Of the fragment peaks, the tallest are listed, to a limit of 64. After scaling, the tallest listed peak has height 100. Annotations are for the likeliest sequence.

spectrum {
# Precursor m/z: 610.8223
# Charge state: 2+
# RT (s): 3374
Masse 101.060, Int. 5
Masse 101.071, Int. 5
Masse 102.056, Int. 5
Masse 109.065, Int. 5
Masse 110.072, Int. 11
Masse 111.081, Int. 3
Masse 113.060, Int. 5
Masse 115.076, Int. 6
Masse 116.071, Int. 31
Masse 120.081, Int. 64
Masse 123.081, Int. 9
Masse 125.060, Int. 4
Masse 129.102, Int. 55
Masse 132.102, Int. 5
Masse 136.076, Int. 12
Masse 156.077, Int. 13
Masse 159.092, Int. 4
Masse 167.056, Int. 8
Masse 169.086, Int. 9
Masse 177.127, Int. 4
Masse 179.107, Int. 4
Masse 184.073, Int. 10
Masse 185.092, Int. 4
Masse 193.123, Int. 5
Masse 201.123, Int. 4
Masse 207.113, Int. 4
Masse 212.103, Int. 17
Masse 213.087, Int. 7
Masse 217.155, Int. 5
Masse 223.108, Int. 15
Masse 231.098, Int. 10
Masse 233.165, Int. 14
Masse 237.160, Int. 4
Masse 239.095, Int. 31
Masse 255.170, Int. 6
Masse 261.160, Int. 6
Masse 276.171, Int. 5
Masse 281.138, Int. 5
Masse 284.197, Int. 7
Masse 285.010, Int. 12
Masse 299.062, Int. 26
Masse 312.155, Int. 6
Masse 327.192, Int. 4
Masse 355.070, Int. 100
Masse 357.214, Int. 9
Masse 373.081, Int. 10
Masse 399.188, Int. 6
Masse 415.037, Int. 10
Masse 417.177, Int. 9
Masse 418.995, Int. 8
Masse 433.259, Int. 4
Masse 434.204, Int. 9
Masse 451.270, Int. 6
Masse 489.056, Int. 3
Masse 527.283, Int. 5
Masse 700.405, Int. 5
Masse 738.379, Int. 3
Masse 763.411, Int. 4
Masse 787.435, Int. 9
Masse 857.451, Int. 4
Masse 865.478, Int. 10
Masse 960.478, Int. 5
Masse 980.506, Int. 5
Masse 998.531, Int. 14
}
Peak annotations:
223.108: y2
434.204: y4
960.478: y9
261.160: b2
700.405: b6
787.435: b7
998.531: b9
417.177: y4-NH3
233.165: a2
312.155: int(PDV)
399.188: int(PDVS)
120.081: imm. F
Possible peptides:
* IFKPDVSPNFG - 90%
Mods: none; Formula: C58H85N13O16; Error: +5.2 ppm; Intensity explained: 23%; Cleavages seen: 4 of 10; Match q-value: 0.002; Protein: Lysosome membrane protein 2 (Scarb2, O35114); Position in protein: 190-200; Organism: Mus musculus; Precursor neutral mass: 1219.630 Da; Order not fixed by the main ion series: I1-F2, K3-V6, P8-N9, F10-G11

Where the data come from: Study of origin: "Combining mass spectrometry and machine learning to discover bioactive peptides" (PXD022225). Species of origin: Mus musculus. Sample details: material: brain; strain: C57BL/KS; genotype: Lepr db/+; health: lean control; time: age 15 weeks. Digestion protocol: none (no protease). Spectra were acquired by HCD fragmentation.